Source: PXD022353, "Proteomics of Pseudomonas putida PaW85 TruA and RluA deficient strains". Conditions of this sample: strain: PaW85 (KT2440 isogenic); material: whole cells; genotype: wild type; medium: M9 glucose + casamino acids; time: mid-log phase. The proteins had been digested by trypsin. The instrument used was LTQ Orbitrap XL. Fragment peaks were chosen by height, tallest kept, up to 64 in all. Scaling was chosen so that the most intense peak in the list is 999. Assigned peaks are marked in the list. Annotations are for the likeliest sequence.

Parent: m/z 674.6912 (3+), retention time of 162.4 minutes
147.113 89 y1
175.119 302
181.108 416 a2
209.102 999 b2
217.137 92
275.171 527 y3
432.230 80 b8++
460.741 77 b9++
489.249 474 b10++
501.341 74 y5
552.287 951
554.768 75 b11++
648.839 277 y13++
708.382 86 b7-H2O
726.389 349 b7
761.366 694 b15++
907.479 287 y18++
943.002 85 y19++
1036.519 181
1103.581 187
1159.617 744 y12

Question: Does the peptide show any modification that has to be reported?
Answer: No modification to report.

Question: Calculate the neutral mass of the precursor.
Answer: 2021.052 Da, obtained as 3 × (m/z − 1.00728).

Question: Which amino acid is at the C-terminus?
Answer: Lysine, K.

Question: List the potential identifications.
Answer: HAGLVTFHGGMLNADLLGAK (confident)

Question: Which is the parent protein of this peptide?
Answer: Muramoyltetrapeptide carboxypeptidase (PP_4799, Q88DM6), residues 128 to 147.

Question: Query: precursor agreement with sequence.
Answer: Theoretical m/z 674.6912; mass error +0.1 ppm.

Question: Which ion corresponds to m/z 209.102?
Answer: m/z 209.102: b2, the first 2 residues (HA), charge 1+.